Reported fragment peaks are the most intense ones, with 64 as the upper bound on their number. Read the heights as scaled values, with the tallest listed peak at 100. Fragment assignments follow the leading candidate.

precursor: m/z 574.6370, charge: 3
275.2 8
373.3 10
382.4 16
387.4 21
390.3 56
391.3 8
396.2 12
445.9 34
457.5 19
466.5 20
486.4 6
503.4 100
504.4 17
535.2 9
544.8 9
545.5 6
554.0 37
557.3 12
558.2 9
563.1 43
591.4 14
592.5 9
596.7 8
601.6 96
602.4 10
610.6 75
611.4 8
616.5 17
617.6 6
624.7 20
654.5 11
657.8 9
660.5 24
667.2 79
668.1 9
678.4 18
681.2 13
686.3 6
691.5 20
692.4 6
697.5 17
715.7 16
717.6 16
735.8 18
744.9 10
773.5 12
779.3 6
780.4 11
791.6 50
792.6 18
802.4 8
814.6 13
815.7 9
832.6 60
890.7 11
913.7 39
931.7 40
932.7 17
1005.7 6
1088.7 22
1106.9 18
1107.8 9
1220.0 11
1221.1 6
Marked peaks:
275.2	y2
390.3	y3
503.4	y4
616.5	y5
717.6	y6
832.6	y7
931.7	y8
466.5	y8++
591.4	b5
678.4	b6
791.6	b7
396.2	b7++
890.7	b8
445.9	b8++
1005.7	b9
554.0	b10++
610.6	b11++
667.2	b12++
373.3	y3-NH3
486.4	y4-NH3
814.6	y7-H2O
457.5	y8-H2O++
779.3	y14-H2O++
660.5	b6-H2O
773.5	b7-H2O
387.4	b7-H2O++
1088.7	b10-H2O
601.6	b11-H2O++
715.7	b13-H2O++
391.3	y3 iso1
504.4	y4 iso1
617.6	y5 iso1
792.6	b7 iso1
815.7	y7-H2O iso1
932.7	y8 iso1
Possible identities:
* FSEVQSIVDTLLDQK 0.99
Formula: C76H124N18O27
Precursor mass error: +0.5 ppm
Measured neutral mass: 1720.889 Da
Stretches of unproven order: F1-Q5, Q14-K15

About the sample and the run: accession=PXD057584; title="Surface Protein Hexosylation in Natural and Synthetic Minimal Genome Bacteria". The study covers Mycoplasmoides genitalium G37 and Mycoplasma mycoides subsp. capri str. GM12. Stationary-phase cells grown in SP4 with maltose, PBS-washed, osmotically lysed, membranes pelleted at 36,000 x g; Rapigest, reduction/alkylation, trypsin/Lys-C digest, C18 cleanup; nanoLC C18 on Orbitrap Velos Pro, top-18 CID DDA. Sample conditions: strain: JCVI-Syn3A; material: membrane-enriched cell fraction; genotype: synthetic minimal genome; medium: SP4 medium with 3 mg/mL maltose; time: stationary phase; extract: trypsin/Lys-C digest, C18 cleanup. Digested with trypsin. Acquisition was done on LTQ Orbitrap Velos Pro. MS2 resolution: low (0.5 m/z tolerance).